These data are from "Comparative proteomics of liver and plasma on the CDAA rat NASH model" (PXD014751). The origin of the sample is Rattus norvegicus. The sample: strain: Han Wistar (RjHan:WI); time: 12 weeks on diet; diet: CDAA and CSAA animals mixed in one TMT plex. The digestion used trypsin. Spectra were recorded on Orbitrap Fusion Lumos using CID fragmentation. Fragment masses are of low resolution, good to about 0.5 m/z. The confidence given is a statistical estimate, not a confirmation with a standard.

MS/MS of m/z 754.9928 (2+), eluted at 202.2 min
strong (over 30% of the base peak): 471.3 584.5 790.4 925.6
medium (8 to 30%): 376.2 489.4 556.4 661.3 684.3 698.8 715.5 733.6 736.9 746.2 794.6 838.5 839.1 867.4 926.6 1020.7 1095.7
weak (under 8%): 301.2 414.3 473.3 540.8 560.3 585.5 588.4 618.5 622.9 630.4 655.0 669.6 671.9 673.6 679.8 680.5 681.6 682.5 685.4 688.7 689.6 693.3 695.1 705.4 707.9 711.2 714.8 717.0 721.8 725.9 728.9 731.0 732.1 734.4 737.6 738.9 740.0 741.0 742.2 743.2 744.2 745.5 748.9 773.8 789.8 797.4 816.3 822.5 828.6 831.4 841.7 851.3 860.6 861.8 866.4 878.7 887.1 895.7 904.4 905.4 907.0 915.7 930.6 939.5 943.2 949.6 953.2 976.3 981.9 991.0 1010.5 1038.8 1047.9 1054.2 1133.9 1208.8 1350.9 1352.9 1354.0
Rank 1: [TMT6plex]-ALGIPLPEIK[TMT6plex], probability 0.99
Theoretical neutral mass: 1507.9743 Da | Intensity explained: 44% | Cleavages seen: 9 of 9 | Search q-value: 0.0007 | Protein: Carbamoyl-phosphate synthase [ammonia], mitochondrial (Cps1, P07756) | Species: Rattus norvegicus | Precursor neutral mass: 1507.971 Da | Termini: one end was not made by the enzyme
Explained peaks: 301.2 (b1) | 376.2 (y1) | 414.3 (b2) | 471.3 (b3) | 489.4 (y2) | 556.4 (a4) | 584.5 (b4) | 585.5 (b4 isotope) | 618.5 (y3) | 681.6 (b5) | 715.5 (y4) | 746.2 (prec-H2O^2) | 794.6 (b6) | 828.6 (y5) | 925.6 (y6) | 926.6 (y6 isotope) | 1020.7 (b8) | 1095.7 (y8) | 1133.9 (b9) | 1208.8 (y9)